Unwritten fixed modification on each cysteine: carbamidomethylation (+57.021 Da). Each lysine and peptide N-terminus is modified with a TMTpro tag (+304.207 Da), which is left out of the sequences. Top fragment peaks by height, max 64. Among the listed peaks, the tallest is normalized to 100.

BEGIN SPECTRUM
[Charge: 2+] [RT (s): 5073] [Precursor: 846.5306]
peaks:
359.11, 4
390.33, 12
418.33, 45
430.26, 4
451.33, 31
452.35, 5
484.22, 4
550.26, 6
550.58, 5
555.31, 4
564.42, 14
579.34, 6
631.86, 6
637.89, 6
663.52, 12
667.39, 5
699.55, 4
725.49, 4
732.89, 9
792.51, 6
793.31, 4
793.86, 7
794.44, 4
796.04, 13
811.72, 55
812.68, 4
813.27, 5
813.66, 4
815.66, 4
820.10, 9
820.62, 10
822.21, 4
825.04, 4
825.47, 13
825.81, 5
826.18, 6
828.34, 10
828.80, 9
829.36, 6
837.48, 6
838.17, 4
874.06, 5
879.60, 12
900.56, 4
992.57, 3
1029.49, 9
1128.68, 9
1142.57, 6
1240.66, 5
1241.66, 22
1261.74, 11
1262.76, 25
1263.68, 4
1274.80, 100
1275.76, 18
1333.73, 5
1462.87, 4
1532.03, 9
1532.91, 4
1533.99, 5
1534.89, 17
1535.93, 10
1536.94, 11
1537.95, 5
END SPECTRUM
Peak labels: 390.33: a1; 418.33: b1; 451.33: y1; 452.35: y1 iso1; 564.42: y2; 637.89: y9²⁺; 663.52: y3; 792.51: y4; 793.31: y4 iso1; 879.60: y5; 900.56: b6; 992.57: y6; 1029.49: b7; 1128.68: b8; 1241.66: b9; 1274.80: y9; 1275.76: y9 iso1
Candidate: LPGQISEVLK
Reliability: 99%
Mods: only the fixed ones
Molecular formula: C65[13C]14H136N14[15N]4O21
Monoisotopic mass: 1691.0479 Da
Error: -0.7 ppm
Bond coverage: 7 of 9
Organism: Streptomyces formicae
Residues whose order the peaks leave open: P2-Q4

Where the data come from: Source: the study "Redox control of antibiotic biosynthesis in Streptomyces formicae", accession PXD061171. Organism of origin: Streptomyces formicae. The sample: material: whole-cell biomass; medium: SFM agar; time: 5 days growth. The digestion used trypsin. These are CID spectra acquired on Orbitrap Eclipse. Low-resolution MS/MS; allow 0.5 m/z on fragment masses.